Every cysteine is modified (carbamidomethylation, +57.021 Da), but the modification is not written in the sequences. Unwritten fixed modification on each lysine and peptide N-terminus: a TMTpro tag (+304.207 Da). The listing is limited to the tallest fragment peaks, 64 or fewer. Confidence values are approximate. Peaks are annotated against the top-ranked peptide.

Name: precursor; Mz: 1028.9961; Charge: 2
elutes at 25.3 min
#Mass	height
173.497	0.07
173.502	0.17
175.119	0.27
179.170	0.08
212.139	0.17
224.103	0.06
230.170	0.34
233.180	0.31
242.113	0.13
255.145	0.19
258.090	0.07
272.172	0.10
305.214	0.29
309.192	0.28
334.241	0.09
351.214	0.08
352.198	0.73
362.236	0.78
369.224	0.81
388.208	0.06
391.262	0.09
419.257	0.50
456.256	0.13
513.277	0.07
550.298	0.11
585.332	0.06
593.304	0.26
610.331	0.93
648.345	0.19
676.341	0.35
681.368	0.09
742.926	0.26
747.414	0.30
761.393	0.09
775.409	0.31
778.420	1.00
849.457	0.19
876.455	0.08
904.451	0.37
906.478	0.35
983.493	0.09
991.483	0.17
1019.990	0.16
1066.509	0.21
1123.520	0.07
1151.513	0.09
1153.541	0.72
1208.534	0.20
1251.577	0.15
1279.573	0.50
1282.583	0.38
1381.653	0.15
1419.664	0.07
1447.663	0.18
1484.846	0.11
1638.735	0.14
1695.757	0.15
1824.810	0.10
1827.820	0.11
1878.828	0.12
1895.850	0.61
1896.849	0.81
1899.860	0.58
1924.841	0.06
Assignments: 175.119 y1, 272.172 y2, 369.224 y3, 456.256 y4, 513.277 y5, 610.331 y6, 681.368 y7, 778.420 y8, 849.457 y9, 906.478 y10, 1066.509 y11, 1153.541 y12, 1282.583 y13, 1381.653 y14, 1638.735 y16, 1695.757 y17, 362.236 b1, 419.257 b2, 676.341 b4, 775.409 b5, 904.451 b6, 991.483 b7, 1151.513 b8, 1208.534 b9, 1279.573 b10, 1447.663 b12, 255.145 y2-NH3, 351.214 y3-H2O, 352.198 y3-NH3, 593.304 y6-NH3, 761.393 y8-NH3, 334.241 a1, 391.262 a2, 648.345 a4, 747.414 a5, 876.455 a6, 1123.520 a8, 1251.577 a10, 1419.664 a12, 1019.990 prec-H2O++, 224.103 int(PGS-H2O), 242.113 int(PGS), 258.090 int(PC), 305.214 intact tag
Call: GGPCVESCGAPAPGSPPR [0.99]
PTMs: only the fixed ones | Chemical formula: C79[13C]7H138N24[15N]2O28S2 | Theoretical neutral mass: 2055.9791 Da | Mass error: -0.7 ppm | Backbone bonds with an ion: 16 of 17 | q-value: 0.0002 | Observed mass: 2055.978 Da | Order not shown by the fragments: P3-C4

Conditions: The sample under study is from Rattus norvegicus. The sample: material: whole brain. The peptides come from proteins digested with trypsin. Precursors were fragmented using HCD; instrument: Orbitrap Fusion.